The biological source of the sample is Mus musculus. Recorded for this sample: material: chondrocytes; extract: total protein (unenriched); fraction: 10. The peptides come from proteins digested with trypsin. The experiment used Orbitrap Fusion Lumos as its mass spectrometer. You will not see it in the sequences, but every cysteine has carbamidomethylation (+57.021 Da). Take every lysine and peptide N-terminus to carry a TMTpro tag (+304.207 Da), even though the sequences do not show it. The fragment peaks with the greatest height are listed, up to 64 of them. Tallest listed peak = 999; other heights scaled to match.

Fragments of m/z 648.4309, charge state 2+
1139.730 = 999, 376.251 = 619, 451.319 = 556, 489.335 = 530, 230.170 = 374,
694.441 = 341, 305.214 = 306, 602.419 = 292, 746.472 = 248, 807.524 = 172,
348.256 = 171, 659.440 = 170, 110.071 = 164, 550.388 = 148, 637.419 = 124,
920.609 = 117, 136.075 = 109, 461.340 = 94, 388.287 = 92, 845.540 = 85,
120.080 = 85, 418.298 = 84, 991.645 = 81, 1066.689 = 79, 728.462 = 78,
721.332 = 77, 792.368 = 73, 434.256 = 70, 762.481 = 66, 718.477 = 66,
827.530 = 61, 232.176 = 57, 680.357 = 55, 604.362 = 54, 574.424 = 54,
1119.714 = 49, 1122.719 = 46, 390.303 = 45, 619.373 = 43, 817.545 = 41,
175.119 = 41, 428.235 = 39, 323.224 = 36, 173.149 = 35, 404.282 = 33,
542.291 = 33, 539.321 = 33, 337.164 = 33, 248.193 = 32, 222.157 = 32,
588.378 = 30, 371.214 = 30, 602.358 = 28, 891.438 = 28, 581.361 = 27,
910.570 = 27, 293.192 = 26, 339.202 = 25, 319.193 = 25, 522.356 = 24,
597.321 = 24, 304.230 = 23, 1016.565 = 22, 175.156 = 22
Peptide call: ALLGSVK (99%)
Theoretical neutral mass: 1294.8470 Da
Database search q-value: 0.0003
Peaks accounted for:
1139.730 = 999 = ?, 376.251 = 619 = b1, 451.319 = 556 = y1, 489.335 = 530 = b2, 230.170 = 374 = ?,
694.441 = 341 = y4, 305.214 = 306 = tag ion, 602.419 = 292 = b3, 746.472 = 248 = b5, 807.524 = 172 = y5,
348.256 = 171 = a1, 659.440 = 170 = b4, 110.071 = 164 = ?, 550.388 = 148 = y2, 637.419 = 124 = y3,
920.609 = 117 = y6, 136.075 = 109 = ?, 461.340 = 94 = a2, 388.287 = 92 = ?, 845.540 = 85 = b6,
120.080 = 85 = ?, 418.298 = 84 = ?, 991.645 = 81 = ?, 1066.689 = 79 = ?, 728.462 = 78 = b5-H2O,
721.332 = 77 = ?, 792.368 = 73 = ?, 434.256 = 70 = ?, 762.481 = 66 = ?, 718.477 = 66 = a5,
827.530 = 61 = b6-H2O, 232.176 = 57 = ?, 680.357 = 55 = ?, 604.362 = 54 = ?, 574.424 = 54 = a3,
1119.714 = 49 = ?, 1122.719 = 46 = ?, 390.303 = 45 = ?, 619.373 = 43 = ?, 817.545 = 41 = a6,
175.119 = 41 = ?, 428.235 = 39 = ?, 323.224 = 36 = ?, 173.149 = 35 = ?, 404.282 = 33 = ?,
542.291 = 33 = ?, 539.321 = 33 = ?, 337.164 = 33 = ?, 248.193 = 32 = ?, 222.157 = 32 = ?,
588.378 = 30 = ?, 371.214 = 30 = ?, 602.358 = 28 = ?, 891.438 = 28 = ?, 581.361 = 27 = ?,
910.570 = 27 = ?, 293.192 = 26 = ?, 339.202 = 25 = ?, 319.193 = 25 = ?, 522.356 = 24 = ?,
597.321 = 24 = ?, 304.230 = 23 = ?, 1016.565 = 22 = ?, 175.156 = 22 = ?